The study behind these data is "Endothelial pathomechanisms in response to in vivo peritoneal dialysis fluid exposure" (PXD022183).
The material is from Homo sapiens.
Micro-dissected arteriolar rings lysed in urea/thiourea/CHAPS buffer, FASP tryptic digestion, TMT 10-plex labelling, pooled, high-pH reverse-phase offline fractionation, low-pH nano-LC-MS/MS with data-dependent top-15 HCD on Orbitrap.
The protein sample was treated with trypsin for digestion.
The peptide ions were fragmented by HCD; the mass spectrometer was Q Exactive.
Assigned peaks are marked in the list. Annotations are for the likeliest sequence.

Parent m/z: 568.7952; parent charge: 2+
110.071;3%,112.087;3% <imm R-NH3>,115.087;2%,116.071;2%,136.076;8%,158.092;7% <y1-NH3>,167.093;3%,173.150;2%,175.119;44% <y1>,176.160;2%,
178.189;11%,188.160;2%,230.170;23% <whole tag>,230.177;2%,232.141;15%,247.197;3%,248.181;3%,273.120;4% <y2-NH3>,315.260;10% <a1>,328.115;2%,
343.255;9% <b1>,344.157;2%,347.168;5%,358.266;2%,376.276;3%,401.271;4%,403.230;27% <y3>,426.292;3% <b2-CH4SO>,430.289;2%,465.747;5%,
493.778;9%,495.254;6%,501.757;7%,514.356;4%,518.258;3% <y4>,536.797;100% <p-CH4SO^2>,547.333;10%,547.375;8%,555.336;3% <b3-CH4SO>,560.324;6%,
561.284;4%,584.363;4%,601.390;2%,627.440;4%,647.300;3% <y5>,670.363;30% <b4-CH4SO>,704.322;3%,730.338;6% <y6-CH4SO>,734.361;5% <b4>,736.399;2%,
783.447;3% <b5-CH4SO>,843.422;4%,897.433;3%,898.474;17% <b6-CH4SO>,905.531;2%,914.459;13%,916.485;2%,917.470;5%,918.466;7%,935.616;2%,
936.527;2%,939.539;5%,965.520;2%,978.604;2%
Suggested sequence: (tmt)-LM(ox)EDLDR (prob. 0.99)
Chemical formula: C44[13C]4H82N11[15N]O17S
Calculated mass: 1135.5746 Da
Mass error: +1.1 ppm
Explained intensity: 60%
Backbone bonds with an ion: 5 of 6
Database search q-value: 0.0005
Observed mass: 1135.576 Da
Order taken from the database: L5-D6